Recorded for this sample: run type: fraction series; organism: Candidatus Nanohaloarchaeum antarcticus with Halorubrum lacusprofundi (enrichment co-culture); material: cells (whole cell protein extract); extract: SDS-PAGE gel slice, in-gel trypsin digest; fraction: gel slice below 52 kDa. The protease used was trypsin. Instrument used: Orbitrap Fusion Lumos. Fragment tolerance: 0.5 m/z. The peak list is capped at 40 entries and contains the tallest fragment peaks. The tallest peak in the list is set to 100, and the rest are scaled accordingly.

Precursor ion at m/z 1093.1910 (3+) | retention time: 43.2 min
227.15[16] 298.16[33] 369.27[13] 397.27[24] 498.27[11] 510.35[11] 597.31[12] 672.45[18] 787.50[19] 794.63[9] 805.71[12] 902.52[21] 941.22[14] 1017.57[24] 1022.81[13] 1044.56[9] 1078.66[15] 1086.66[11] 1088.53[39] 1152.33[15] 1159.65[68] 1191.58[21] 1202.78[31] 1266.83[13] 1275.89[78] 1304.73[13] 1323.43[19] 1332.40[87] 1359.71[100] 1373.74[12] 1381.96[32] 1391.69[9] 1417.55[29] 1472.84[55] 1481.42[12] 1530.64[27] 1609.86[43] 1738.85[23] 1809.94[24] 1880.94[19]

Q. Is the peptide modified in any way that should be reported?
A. Modifications to report: none.

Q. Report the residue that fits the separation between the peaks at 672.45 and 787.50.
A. Gap of 115.05 observed, consistent with residue mass 115.03 for aspartate (D).

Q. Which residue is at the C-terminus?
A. Arginine, written R.

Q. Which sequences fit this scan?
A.
1. SMPEAVLFTEEYAAEHLSIAADDDEALLAR [confident, 99%]

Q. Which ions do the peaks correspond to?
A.
1359.71	y13
1332.40	y24++
1275.89	y23++
1159.65	y11
1472.84	y14
1609.86	y15
1088.53	y10
298.16	b3-H2O
1381.96	y25++
1417.55	y26++
1530.64	y28++
1017.57	y9
1809.94	y17
1738.85	y16
902.52	y8
1323.43	y24-H2O++
787.50	y7
1880.94	y18
672.45	y6
941.22	y18++
1022.81	y19++
1266.83	y23-H2O++
597.31	b6-H2O
805.71	y15++
498.27	b5-H2O
1086.66	b20-H2O++

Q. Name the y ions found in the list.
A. y6, y7, y8, y9, y10, y11, y13, y14, y15, y16, y17, y18, y19, y23, y24, y25, y26 and y28.

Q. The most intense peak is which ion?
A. The ion at m/z 1359.71 is y13, corresponding to the last 13 residues (SIAADDDEALLAR), charge 1+.